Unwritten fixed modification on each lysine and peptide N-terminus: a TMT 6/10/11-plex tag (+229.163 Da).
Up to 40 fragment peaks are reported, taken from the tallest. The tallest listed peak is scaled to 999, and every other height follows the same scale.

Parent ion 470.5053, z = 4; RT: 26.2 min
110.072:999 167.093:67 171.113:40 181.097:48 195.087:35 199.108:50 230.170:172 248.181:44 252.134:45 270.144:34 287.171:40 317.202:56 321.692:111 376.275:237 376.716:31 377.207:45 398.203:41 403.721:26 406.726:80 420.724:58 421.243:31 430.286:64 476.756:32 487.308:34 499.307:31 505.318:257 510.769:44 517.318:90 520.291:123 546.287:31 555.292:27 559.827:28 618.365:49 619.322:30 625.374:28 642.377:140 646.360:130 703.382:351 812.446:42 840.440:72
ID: SLSEGHPTAQHEK
Confidence in the match: 0.99
Alternative assignments: -
Mods: only the fixed ones
Calculated mass: 1878.0001 Da
Matched intensity: 93%
Cleavages seen: 11 of 12
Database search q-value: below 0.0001
Protein match: Very long-chain specific acyl-CoA dehydrogenase, mitochondrial (ACADVL, A0A3Q2H2J1)
Residues: 676-688
Stretches of unproven order: P7-T8
Annotated peaks:
mz,ion
376.28,y1
505.32,y2
642.38,y3
321.69,y3^2
421.24,y5^2
520.29,y7^2
317.20,b1
430.29,b2
517.32,b3
646.36,b4
703.38,b5
840.44,b6
420.72,b6^2
555.29,b9^2
619.32,b10^2
487.31,y2-18
376.72,y4-18^2
377.21,y4-17^2
499.31,b3-18
510.77,b8-18^2
546.29,b9-18^2
618.37,a4
812.45,a6
167.09,int. GH-28
171.11,int. PT-28
181.10,int. PT-18
195.09,int. GH
199.11,int. PT
252.13,int. PTA-18
270.14,int. PTA
398.20,int. PTAQ
110.07,imm. H
230.17,intact tag

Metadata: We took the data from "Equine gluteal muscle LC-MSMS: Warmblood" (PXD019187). The sample was obtained from Equus caballus. The sample: strain: Warmblood; material: gluteus medius muscle; mixed groups: myofibrillar myopathy and control horses in one TMT10 set; extract: RIPA buffer protein extract, tryptic peptides. The sample was digested using trypsin. Acquired on Q Exactive HF.